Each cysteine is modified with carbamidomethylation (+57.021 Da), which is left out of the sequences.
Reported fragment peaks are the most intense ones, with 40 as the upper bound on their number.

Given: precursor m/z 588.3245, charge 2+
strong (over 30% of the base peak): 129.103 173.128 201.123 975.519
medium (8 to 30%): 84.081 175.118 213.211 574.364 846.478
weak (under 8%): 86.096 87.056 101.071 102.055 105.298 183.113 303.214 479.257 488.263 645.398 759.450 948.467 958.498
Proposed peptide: TVESNASALKR
Estimated confidence: near certain
PTMs: none
Precursor mass error: +3.3 ppm
Measured neutral mass: 1174.634 Da
Order taken from the database: T1-V2, S7-L9
Assigned peaks: 175.118 y1, 303.214 y2, 574.364 y5, 645.398 y6, 759.450 y7, 846.478 y8, 975.519 y9, 488.263 y9²⁺, 201.123 b2, 958.498 y9-NH3, 479.257 y9-H2O²⁺, 183.113 b2-H2O, 173.128 a2, 84.081 imm. K-NH3, 86.096 imm. L/I, 87.056 imm. N, 102.055 imm. E

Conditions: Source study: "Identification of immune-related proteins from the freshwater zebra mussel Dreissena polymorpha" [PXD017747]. The sample is from Dreissena polymorpha. The digesting enzyme was trypsin. For these measurements the instrument was Q Exactive HF.